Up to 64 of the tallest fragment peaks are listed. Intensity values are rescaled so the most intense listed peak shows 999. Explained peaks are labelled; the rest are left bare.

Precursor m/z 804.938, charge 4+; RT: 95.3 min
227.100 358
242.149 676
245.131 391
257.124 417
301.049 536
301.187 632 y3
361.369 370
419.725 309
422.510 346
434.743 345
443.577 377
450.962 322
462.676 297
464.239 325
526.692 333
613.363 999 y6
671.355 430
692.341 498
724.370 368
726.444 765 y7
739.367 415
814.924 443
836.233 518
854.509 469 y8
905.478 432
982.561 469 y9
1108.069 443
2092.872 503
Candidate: QDVSHLVALLERPGEKDYALQQLAQLGPK
Probability correct: 60%
Neutral mass: 3215.723 Da

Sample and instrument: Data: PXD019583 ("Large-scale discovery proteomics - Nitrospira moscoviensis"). The origin of the sample is Nitrospira moscoviensis. Experimental condition: run type: fraction series; strain: M-1; genome: NZ_CP011801.1; material: cells; medium: NOB mineral salts medium with nitrite; setting: membrane bioreactor, steady state; extract: soluble protein fraction, high pH reversed-phase fractionated; fraction: high pH fraction 7. The proteins had been digested by trypsin. Mass spectrometer: Q Exactive.